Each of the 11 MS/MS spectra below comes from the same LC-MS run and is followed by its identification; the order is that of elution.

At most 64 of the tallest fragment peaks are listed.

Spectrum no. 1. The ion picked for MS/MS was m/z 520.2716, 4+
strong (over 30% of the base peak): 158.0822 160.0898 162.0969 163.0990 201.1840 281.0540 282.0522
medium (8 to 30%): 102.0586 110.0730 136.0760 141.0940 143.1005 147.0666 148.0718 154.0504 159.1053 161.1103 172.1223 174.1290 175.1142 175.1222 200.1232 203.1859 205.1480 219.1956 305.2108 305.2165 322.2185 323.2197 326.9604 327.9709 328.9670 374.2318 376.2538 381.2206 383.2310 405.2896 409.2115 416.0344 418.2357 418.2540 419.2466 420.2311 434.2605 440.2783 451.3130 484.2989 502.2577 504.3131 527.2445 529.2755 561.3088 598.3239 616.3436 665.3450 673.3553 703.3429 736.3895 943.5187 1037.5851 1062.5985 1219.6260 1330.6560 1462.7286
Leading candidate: (itraq8)-DVGRPNFEEGGPTSVGR, high, 90%
Molecular formula: C81[13C]7H140N27[15N]O30 | Calculated mass: 2077.0495 Da
Ions assigned:
m/z 1219.6260: b8
m/z 420.2311: b1
m/z 616.3436: y6
m/z 1462.7286: b11
m/z 943.5187: b6
m/z 305.2108: cleaved tag
m/z 175.1222: y1
m/z 673.3553: y7
m/z 418.2357: y4
m/z 598.3239: y6-18
m/z 703.3429: b10(2+)
m/z 1330.6560: b9-18
m/z 502.2577: y5-17

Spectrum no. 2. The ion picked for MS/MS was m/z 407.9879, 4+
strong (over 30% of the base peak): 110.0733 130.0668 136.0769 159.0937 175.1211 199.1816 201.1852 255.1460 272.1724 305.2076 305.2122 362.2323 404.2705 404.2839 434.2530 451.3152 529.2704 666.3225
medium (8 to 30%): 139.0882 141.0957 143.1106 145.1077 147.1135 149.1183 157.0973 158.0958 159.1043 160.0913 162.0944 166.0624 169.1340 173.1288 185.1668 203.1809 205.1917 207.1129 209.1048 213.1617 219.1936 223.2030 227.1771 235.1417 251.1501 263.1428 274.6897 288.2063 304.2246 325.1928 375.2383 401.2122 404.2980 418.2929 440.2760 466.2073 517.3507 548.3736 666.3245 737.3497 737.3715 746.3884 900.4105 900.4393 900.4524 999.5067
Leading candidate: (itraq8)-VLIVYAHQEPR, very high, 99%
Molecular formula: C68[13C]7H121N20[15N]O19 | Calculated mass: 1627.9353 Da
Ions assigned:
m/z 110.0733: imm. H
m/z 305.2122: cleaved tag
m/z 272.1724: y2
m/z 136.0769: imm. Y
m/z 175.1211: y1
m/z 404.2839: b1
m/z 529.2704: y4
m/z 255.1460: y2-17
m/z 737.3715: y6
m/z 666.3245: y5
m/z 466.2073: internal-AHQE
m/z 999.5067: y8
m/z 401.2122: y3
m/z 900.4393: y7

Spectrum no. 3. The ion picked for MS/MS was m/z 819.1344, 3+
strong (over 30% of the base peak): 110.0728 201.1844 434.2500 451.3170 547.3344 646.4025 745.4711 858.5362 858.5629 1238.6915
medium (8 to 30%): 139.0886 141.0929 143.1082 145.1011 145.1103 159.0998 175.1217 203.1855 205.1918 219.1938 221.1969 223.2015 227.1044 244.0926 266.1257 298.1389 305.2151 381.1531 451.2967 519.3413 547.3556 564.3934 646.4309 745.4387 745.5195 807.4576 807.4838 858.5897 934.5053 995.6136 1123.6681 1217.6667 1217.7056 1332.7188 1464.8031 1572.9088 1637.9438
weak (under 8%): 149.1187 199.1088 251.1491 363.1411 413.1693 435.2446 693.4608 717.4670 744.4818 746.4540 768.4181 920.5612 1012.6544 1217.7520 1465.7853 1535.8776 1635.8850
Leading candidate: (itraq8)-EIVVIHQDPEALNEIK(itraq8), very high, 99%
Molecular formula: C96[13C]14H183N27[15N]2O33 | Calculated mass: 2454.3943 Da
Ions assigned:
m/z 646.4025: b3
m/z 745.4711: b4
m/z 434.2500: b1
m/z 547.3344: b2
m/z 110.0728: imm. H
m/z 1238.6915: b8
m/z 858.5629: b5
m/z 451.3170: y1
m/z 1217.7056: y8
m/z 564.3934: y2
m/z 298.1389: internal-PEA
m/z 807.4838: y4
m/z 519.3413: a2
m/z 1464.8031: b10
m/z 1123.6681: b7
m/z 995.6136: b6
m/z 1332.7188: y9
m/z 244.0926: internal-QD
m/z 768.4181: b11(2+)
m/z 251.1491: internal-IH
m/z 920.5612: y5

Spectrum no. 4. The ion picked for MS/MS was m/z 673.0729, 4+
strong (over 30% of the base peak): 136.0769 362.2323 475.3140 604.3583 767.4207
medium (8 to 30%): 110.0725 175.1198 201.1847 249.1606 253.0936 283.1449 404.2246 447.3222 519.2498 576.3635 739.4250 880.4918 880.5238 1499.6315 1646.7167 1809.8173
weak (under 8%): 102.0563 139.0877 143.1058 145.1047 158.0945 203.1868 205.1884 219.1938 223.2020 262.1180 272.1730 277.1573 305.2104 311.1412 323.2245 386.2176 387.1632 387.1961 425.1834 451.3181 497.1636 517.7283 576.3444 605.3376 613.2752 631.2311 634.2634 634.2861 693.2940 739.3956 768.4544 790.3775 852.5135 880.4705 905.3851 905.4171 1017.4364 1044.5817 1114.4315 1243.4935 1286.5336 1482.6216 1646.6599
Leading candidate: (itraq8)-GLEYLYFNVHDEDRDDQTR, very high, 99%
Molecular formula: C110[13C]7H173N32[15N]O40 | Calculated mass: 2688.2723 Da
Ions assigned:
m/z 136.0769: imm. Y
m/z 604.3583: b3
m/z 767.4207: b4
m/z 475.3140: b2
m/z 362.2323: b1
m/z 404.2246: y3
m/z 110.0725: imm. H
m/z 175.1198: y1
m/z 519.2498: y4
m/z 447.3222: a2
m/z 739.4250: a4
m/z 576.3635: a3
m/z 1646.7167: y13
m/z 1499.6315: y12
m/z 880.5238: b5
m/z 253.0936: internal-HD
m/z 1286.5336: y10
m/z 262.1180: internal-FN
m/z 905.3851: y14(2+)
m/z 517.7283: y8(2+)
m/z 305.2104: cleaved tag
m/z 693.2940: y11(2+)
m/z 425.1834: internal-YFN
m/z 634.2861: y5
m/z 158.0945: y1-17
m/z 1482.6216: y12-17
m/z 386.2176: y3-18
m/z 1017.4364: y8-17
m/z 387.1961: y3-17
m/z 387.1632: internal-DRD
m/z 852.5135: a5
m/z 905.4171: y7
m/z 790.3775: y6
m/z 497.1636: internal-HDED

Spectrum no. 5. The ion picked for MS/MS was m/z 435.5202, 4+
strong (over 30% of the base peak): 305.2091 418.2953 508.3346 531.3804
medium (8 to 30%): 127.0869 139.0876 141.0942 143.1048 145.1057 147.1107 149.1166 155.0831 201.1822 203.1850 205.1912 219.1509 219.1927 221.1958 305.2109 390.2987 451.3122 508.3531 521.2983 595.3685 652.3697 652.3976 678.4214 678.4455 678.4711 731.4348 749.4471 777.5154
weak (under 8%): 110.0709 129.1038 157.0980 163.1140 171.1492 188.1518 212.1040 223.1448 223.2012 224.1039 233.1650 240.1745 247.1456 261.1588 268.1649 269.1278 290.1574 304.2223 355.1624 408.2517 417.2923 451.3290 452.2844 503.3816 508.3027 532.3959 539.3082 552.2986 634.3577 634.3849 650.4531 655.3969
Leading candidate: (itraq8)-IIFVVGGPGSGK(itraq8), very high, 99%
Molecular formula: C67[13C]14H135N19[15N]2O20 | Calculated mass: 1738.0603 Da
Ions assigned:
m/z 418.2953: b1
m/z 531.3804: b2
m/z 508.3346: y2
m/z 678.4455: b3
m/z 451.3122: y1
m/z 652.3976: y4
m/z 777.5154: b4
m/z 305.2109: cleaved tag
m/z 390.2987: a1
m/z 749.4471: y5
m/z 595.3685: y3
m/z 731.4348: y5-18
m/z 650.4531: a3
m/z 247.1456: internal-FV
m/z 157.0980: internal-VG
m/z 233.1650: internal-IF-28
m/z 634.3849: y4-18
m/z 212.1040: internal-GGP
m/z 503.3816: a2
m/z 261.1588: internal-IF

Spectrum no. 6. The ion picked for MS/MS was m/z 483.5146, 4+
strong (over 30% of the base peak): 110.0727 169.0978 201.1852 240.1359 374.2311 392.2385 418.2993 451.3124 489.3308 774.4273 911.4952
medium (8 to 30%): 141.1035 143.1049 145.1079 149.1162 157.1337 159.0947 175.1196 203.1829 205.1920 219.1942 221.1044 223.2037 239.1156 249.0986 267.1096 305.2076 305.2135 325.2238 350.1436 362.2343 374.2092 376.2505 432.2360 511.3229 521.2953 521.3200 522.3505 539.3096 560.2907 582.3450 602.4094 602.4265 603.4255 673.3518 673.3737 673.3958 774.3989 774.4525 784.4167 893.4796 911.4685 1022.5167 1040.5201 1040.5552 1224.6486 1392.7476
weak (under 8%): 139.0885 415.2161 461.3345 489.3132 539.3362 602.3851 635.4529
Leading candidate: (itraq8)-SFPAAIEHTIQWAR, very high, 99%
Molecular formula: C82[13C]7H135N24[15N]O23 | Calculated mass: 1930.0368 Da
Ions assigned:
m/z 392.2385: b1
m/z 110.0727: imm. H
m/z 911.4952: y7
m/z 774.4273: y6
m/z 240.1359: internal-PAA
m/z 539.3096: b2
m/z 560.2907: y4
m/z 175.1196: y1
m/z 673.3737: y5
m/z 511.3229: a2
m/z 305.2135: cleaved tag
m/z 1040.5201: y8
m/z 432.2360: y3
m/z 521.2953: b2-18
m/z 893.4796: y7-18
m/z 159.0947: imm. W
m/z 1224.6486: y10
m/z 1022.5167: y8-18
m/z 1392.7476: y12
m/z 415.2161: y3-17

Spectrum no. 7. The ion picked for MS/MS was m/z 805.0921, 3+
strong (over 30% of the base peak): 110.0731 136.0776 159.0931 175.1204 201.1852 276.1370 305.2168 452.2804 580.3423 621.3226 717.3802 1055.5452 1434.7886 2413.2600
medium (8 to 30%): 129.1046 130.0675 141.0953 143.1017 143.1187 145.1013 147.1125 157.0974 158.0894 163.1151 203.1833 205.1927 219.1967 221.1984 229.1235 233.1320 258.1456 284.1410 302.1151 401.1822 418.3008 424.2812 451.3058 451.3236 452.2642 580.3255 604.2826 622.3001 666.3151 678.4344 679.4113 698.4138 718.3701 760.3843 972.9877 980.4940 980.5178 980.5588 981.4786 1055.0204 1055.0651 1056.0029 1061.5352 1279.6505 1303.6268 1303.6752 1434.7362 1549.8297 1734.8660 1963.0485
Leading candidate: (itraq8)-FQVWDLGGQTSIRPYWR, high, 90%
Molecular formula: C106[13C]7H165N30[15N]O28 | Calculated mass: 2412.2646 Da
Ions assigned:
m/z 621.3226: y4
m/z 175.1204: y1
m/z 159.0931: imm. W
m/z 580.3423: b2
m/z 717.3802: y12(2+)
m/z 136.0776: imm. Y
m/z 452.2804: b1
m/z 679.4113: b3
m/z 1734.8660: y14
m/z 760.3843: y5-17
m/z 424.2812: a1
m/z 1061.5352: y8-17
m/z 401.1822: internal-VWD
m/z 980.5178: b5
m/z 1303.6752: y11-17
m/z 158.0894: y1-17
m/z 972.9877: y16-17(2+)
m/z 604.2826: y4-17

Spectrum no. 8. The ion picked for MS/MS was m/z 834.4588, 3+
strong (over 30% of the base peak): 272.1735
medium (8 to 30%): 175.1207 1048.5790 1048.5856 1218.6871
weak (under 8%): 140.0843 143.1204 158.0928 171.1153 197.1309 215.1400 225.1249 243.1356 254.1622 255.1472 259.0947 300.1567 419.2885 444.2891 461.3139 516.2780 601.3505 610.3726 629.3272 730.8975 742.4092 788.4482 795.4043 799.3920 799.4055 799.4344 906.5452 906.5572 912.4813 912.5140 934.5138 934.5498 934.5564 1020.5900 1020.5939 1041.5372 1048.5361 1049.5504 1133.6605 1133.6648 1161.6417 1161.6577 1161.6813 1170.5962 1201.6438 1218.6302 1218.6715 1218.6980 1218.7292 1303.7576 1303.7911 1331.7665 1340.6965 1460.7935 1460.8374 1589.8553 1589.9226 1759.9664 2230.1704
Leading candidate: (itraq8)-RPFTQNLGLEELGIELDPR, very high, 99%
Molecular formula: C104[13C]7H181N30[15N]O34 | Calculated mass: 2500.3592 Da
Ions assigned:
m/z 272.1735: y2
m/z 1048.5856: b6
m/z 1218.6871: b8
m/z 175.1207: y1
m/z 461.3139: b1
m/z 255.1472: y2-17
m/z 1589.8553: b11
m/z 1460.8374: b10
m/z 799.4344: y7
m/z 934.5498: b5
m/z 1133.6648: a7
m/z 1331.7665: b9
m/z 730.8975: b10(2+)
m/z 1759.9664: b13
m/z 1170.5962: y10
m/z 243.1356: internal-LE
m/z 254.1622: y2-18
m/z 906.5452: a5
m/z 300.1567: internal-GLE
m/z 1020.5900: a6
m/z 215.1400: internal-LE-28
m/z 1201.6438: b8-17
m/z 912.5140: y8
m/z 1041.5372: y9
m/z 629.3272: y5
m/z 259.0947: internal-EE
m/z 1161.6577: b7
m/z 158.0928: y1-17
m/z 1340.6965: y12
m/z 225.1249: internal-LE-18
m/z 742.4092: y6
m/z 2230.1704: b17
m/z 516.2780: b6-17(2+)

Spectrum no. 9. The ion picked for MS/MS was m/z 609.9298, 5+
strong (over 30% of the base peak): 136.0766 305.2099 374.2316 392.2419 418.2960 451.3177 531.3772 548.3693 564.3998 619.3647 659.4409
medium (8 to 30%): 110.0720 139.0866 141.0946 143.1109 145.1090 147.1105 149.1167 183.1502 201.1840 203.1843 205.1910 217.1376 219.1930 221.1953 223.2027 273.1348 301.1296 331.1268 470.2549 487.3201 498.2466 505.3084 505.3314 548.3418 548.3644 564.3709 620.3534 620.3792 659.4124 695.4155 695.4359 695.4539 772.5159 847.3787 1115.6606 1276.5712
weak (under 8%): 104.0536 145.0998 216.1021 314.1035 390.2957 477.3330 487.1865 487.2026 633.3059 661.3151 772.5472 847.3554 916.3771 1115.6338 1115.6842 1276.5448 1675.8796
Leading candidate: (itraq8)-SINPLGGFVHYGEVTNDFVMLK(itraq8), high, 90%
Molecular formula: C126[13C]14H217N33[15N]2O38S | Calculated mass: 3044.6255 Da
Ions assigned:
m/z 619.3647: b3
m/z 451.3177: y1
m/z 392.2419: b1
m/z 136.0766: imm. Y
m/z 564.3998: y2
m/z 305.2099: cleaved tag
m/z 110.0720: imm. H
m/z 505.3314: b2
m/z 695.4359: y3
m/z 487.3201: b2-18
m/z 477.3330: a2
m/z 1675.8796: b13
m/z 104.0536: imm. M

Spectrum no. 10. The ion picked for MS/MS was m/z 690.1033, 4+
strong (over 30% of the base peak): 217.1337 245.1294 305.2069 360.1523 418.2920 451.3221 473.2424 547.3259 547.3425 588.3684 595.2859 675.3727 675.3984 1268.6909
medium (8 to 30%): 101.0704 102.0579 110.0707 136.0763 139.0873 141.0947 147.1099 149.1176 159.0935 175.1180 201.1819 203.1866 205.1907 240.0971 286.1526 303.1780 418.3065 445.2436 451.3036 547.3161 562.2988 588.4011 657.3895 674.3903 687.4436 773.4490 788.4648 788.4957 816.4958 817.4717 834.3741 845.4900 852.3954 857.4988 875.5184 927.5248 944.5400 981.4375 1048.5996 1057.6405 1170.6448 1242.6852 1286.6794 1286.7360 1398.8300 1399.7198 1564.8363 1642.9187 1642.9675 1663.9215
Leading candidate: (itraq8)-LQQLFNHTMFVLEQEEYQR, very high, 99%
Molecular formula: C117[13C]7H189N32[15N]O36S | Calculated mass: 2756.3899 Da
Ions assigned:
m/z 418.2920: b1
m/z 1268.6909: b8-18
m/z 595.2859: y4
m/z 136.0763: imm. Y
m/z 175.1180: y1
m/z 1564.8363: b10
m/z 110.0707: imm. H
m/z 834.3741: y6-18
m/z 852.3954: y6
m/z 981.4375: y7
m/z 1399.7198: b9-18
m/z 1048.5996: b6
m/z 1663.9215: b11
m/z 1286.7360: b8
m/z 286.1526: y2-17
m/z 101.0704: imm. Q
m/z 303.1780: y2
m/z 657.3895: b3-17

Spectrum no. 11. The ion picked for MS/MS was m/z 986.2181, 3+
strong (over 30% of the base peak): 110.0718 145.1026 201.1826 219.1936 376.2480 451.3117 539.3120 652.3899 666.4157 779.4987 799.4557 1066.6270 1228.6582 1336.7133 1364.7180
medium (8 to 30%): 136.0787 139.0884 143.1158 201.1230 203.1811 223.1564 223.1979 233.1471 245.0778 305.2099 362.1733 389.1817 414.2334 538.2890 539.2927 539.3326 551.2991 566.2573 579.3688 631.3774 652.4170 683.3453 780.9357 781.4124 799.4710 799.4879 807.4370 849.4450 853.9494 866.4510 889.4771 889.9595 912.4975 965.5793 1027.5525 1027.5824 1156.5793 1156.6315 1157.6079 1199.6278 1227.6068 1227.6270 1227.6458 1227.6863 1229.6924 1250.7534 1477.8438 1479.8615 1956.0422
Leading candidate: (itraq8)-AYIFIDEAHITQALTWLSQK(itraq8), very high, 99%
Molecular formula: C124[13C]14H214N32[15N]2O37 | Calculated mass: 2955.6320 Da
Ions assigned:
m/z 376.2480: b1
m/z 652.3899: b3
m/z 110.0718: imm. H
m/z 1364.7180: b9
m/z 666.4157: y3
m/z 451.3117: y1
m/z 539.3120: b2
m/z 779.4987: y4
m/z 1066.6270: y6
m/z 1027.5824: b6
m/z 1156.6315: b7
m/z 889.4771: b13(2+)
m/z 965.5793: y5
m/z 799.4710: b4
m/z 853.9494: b12(2+)
m/z 1250.7534: y8
m/z 1479.8615: y10
m/z 245.0778: internal-DE
m/z 780.9357: b11-18(2+)
m/z 579.3688: y2
m/z 201.1230: internal-LS
m/z 1227.6458: b8
m/z 414.2334: internal-ITQA

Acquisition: The material is from Felis catus. Experimental condition: time: 7 days post-infection. The proteins underwent trypsin digestion. Measurements were performed with TripleTOF 5600 as the instrument.